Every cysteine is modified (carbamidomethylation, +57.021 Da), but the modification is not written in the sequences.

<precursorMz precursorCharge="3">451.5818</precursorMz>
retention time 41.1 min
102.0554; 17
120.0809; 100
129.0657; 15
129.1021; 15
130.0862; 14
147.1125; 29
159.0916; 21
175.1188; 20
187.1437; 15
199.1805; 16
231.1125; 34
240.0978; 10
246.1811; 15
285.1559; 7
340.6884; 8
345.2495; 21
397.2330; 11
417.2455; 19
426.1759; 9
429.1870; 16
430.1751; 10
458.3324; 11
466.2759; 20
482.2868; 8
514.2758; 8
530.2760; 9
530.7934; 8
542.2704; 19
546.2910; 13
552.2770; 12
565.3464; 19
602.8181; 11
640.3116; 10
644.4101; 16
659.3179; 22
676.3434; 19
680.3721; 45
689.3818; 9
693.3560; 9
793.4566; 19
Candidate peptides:
- QFNGLLDVYRK (50%)
- QFNGLIDVYRK (50%)
The sequence fits with Ile and with Leu.
Observed mass: 1351.724 Da
Fragment annotation for the leading candidate:
y1 147.1125
y3 466.2759
y4 565.3464
y5 680.3721
y5++ 340.6884
y6 793.4566
y6++ 397.2330
y8++ 482.2868
y1-H2O 129.1021
y1-NH3 130.0862
y9-NH3++ 530.7934
b4-H2O 429.1870
b4-NH3 430.1751
b5-H2O 542.2704
internal NGL 285.1559
immonium F 120.0809

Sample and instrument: Proteolytic enzyme: trypsin. Measured on Q Exactive HF.